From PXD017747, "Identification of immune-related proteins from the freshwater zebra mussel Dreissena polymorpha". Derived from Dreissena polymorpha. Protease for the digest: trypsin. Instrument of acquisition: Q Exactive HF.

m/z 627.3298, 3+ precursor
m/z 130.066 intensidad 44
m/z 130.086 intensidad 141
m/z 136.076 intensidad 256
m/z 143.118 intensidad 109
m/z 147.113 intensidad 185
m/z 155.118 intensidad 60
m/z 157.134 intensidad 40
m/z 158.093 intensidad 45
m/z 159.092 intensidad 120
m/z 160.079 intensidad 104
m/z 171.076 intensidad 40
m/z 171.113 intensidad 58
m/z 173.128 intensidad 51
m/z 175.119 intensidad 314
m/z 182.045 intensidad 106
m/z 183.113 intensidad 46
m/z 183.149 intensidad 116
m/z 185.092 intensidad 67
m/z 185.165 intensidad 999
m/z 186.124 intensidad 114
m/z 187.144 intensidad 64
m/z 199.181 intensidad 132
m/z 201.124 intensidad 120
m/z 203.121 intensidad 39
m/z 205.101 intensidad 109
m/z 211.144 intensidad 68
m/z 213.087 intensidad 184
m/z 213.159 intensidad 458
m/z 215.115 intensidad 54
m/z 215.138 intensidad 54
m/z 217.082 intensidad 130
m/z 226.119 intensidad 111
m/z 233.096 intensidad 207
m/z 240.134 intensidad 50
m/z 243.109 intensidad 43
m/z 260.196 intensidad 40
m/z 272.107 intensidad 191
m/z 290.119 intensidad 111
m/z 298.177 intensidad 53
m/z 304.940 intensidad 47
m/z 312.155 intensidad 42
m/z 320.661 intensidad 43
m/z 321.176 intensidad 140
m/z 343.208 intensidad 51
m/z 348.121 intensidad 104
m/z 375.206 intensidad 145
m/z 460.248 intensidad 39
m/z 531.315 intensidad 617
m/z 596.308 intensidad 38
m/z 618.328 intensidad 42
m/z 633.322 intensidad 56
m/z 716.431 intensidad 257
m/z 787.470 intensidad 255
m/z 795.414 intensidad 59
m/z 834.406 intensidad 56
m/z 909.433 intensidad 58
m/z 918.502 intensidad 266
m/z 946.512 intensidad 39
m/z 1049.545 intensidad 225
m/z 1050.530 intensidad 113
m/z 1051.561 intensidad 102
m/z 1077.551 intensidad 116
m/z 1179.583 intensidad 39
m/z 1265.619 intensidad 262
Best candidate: IVMTGISEMMAGKPLSSK (confidence 0.99)
Calculated monoisotopic mass: 1878.9617 Da
Precursor error: +3.1 ppm
Share of listed intensity explained: 65%
Protein match: Sulfide:quinone oxidoreductase, mitochondrial (DPMN_095650, A0A9D4L8D2)
Residues: 342-359
Order taken from the database: I1-V2, M3-I6, S7-E8, G12-K13, P14-L15
Identified fragments:
130.086 → y1-NH3
143.118 → internal-GI-CO
147.113 → y1
171.113 → internal-GI
173.128 → internal-IS-CO
183.113 → internal-IS-H2O
183.149 → internal-PL-CO
185.165 → a2
186.124 → internal-GK
201.124 → internal-IS
205.101 → internal-MT-CO
211.144 → internal-PL
213.159 → b2
217.082 → internal-SE
233.096 → internal-MT
272.107 → internal-MTG-H2O
290.119 → internal-MTG
298.177 → internal-PLS
321.176 → y3
348.121 → internal-SEM
531.315 → y5
633.322 → y12²⁺
716.431 → y7
787.470 → y8
834.406 → y16²⁺
918.502 → y9
1049.545 → y10
1265.619 → y12